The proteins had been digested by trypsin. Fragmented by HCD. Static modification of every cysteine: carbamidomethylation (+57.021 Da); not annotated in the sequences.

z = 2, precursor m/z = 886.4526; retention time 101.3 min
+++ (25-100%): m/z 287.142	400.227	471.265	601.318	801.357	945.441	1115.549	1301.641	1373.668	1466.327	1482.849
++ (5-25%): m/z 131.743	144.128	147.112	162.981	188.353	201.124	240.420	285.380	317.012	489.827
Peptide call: [Acetyl]-MIIAWAVSSFQDHPK [probable, 90%]
Monoisotopic mass: 1770.8763 Da | Precursor mass error: +8.1 ppm | Matched intensity: 60% | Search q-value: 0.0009
Fragment assignments:
- b2+, 287.142
- b3+, 400.227
- b4+, 471.265
- y10+, 1115.549
- y8+, 945.441
- b12-H2O+, 1373.668
- y11+, 1301.641
- y1+, 147.112